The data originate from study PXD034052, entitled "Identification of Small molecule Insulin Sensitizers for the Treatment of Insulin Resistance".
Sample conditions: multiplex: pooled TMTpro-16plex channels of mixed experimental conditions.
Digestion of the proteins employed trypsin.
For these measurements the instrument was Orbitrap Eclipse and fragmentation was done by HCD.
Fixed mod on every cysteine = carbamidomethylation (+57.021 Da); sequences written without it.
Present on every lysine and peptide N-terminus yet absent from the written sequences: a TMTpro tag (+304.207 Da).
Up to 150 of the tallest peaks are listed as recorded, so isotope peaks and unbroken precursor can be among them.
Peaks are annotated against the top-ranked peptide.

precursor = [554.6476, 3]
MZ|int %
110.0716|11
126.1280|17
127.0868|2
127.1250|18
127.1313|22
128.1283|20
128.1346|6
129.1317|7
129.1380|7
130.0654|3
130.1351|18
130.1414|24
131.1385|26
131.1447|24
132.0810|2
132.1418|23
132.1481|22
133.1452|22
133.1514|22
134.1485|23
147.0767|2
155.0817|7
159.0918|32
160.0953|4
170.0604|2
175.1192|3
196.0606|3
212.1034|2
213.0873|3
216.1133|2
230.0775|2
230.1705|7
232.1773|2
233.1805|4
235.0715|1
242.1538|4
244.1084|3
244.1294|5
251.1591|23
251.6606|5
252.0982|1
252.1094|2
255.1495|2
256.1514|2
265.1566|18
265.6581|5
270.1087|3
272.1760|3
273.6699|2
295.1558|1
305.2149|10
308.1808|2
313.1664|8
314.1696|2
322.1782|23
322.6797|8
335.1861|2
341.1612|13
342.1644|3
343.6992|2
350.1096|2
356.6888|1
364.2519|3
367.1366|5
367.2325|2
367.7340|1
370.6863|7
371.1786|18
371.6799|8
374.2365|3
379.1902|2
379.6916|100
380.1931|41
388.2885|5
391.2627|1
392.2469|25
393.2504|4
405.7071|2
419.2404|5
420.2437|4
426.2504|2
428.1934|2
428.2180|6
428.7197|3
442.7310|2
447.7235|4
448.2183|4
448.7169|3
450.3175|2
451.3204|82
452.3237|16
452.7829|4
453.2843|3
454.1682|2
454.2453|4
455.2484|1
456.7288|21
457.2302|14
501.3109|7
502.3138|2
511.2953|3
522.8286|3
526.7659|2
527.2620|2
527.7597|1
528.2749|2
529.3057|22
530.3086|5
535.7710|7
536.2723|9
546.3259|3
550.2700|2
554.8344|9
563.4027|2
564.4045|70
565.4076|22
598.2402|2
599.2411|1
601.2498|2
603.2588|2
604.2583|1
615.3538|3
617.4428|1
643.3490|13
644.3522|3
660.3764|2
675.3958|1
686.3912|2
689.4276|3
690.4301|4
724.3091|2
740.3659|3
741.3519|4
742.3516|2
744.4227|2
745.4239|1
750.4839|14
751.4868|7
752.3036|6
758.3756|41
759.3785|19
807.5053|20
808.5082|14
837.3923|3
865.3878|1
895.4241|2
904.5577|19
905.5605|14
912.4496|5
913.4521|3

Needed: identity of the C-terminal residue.
K, that is, lysine.

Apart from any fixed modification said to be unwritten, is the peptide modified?
None.

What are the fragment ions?
y1 = 451.3204 | y2 = 564.4045 | y3 = 750.4839 | y4 = 807.5053 | y5 = 904.5577 | y5++ = 452.7829 | b1 = 392.2469 | b2 = 529.3057 | b2++ = 265.1566 | b3 = 643.3490 | b3++ = 322.1782 | b4 = 758.3756 | b4++ = 379.6916 | b5++ = 428.2180 | b6 = 912.4496 | b6++ = 456.7288 | y3-NH3++ = 367.2325 | b2-H2O = 511.2953 | b2-H2O++ = 256.1514 | b4-H2O = 740.3659 | b4-NH3 = 741.3519 | b4-H2O++ = 370.6863 | b4-NH3++ = 371.1786 | b6-NH3 = 895.4241 | b6-H2O++ = 447.7235 | b6-NH3++ = 448.2183 | a1 = 364.2519 | a2 = 501.3109 | a3 = 615.3538 | int(PG-CO) = 127.0868 | int(PG) = 155.0817 | int(DP) = 213.0873 | int(GW-CO) = 216.1133 | int(ND) = 230.0775 | int(GW) = 244.1084 | int(HN) = 252.1094 | int(DPG) = 270.1087 | int(PGW) = 341.1612 | int(HND) = 367.1366 | int(PGWL) = 454.2453 | Imm-H = 110.0716 | Imm-W = 159.0918 | whole tag = 305.2149 | reporter ion = 126.1280 | reporter ion = 127.1250 | reporter ion = 127.1313 | reporter ion = 128.1283 | reporter ion = 128.1346 | reporter ion = 129.1317 | reporter ion = 129.1380 | reporter ion = 130.1351 | reporter ion = 130.1414 | reporter ion = 131.1385 | reporter ion = 131.1447 | reporter ion = 132.1418 | reporter ion = 132.1481 | reporter ion = 133.1452 | reporter ion = 133.1514 | reporter ion = 134.1485 | Imm-W M+1 = 160.0953 | b2++ M+1 = 265.6581 | b3++ M+1 = 322.6797 | int(PGW) M+1 = 342.1644 | y3-NH3++ M+1 = 367.7340 | b4-NH3++ M+1 = 371.6799 | b4++ M+1 = 380.1931 | b1 M+1 = 393.2504 | b5++ M+1 = 428.7197 | b6-NH3++ M+1 = 448.7169 | y1 M+1 = 452.3237 | y5++ M+1 = 453.2843 | int(PGWL) M+1 = 455.2484 | b6++ M+1 = 457.2302 | a2 M+1 = 502.3138 | b2 M+1 = 530.3086 | y2 M+1 = 565.4076 | b3 M+1 = 644.3522 | b4-NH3 M+1 = 742.3516 | y3 M+1 = 751.4868 | b4 M+1 = 759.3785 | y4 M+1 = 808.5082 | y5 M+1 = 905.5605 | b6 M+1 = 913.4521

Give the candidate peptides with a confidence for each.
  SHNDPGWLK, very strong

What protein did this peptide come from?
Alpha-mannosidase 2 (Man2a1, P27046), residues 173 to 181 (not unique: other genes encoding it, 2).

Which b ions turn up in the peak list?
b1, b2, b3, b4, b5 and b6.

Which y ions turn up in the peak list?
y1, y2, y3, y4 and y5.